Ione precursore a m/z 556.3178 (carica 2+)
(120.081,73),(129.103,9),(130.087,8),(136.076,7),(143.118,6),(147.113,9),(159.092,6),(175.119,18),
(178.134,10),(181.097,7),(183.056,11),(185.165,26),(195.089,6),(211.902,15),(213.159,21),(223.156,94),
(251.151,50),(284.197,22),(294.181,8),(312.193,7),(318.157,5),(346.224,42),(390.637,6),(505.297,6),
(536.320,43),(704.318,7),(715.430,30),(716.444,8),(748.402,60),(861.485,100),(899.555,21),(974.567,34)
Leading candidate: HILPDFLTR
Probability: 99%
Modified residues: none
Elemental formula: C52H82N14O13
Precursor mass error: +2.2 ppm
Intensity explained: 66%
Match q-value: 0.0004
Organism: Brucella abortus
Precursor neutral mass: 1110.621 Da
Stretches of unproven order: P4-D5, F6-T8
Labelled peaks:
imm. F 120.081
y1 175.119
a2 223.156
b2 251.151
b3-H2O 346.224
y4 536.320
y6 748.402
y7 861.485
y8 974.567

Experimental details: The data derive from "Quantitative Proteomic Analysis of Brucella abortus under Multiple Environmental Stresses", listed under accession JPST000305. Sample species: Brucella abortus. Recorded for this sample: strain: 104-M; material: cells. For digestion, trypsin was used. Instrument = Q Exactive.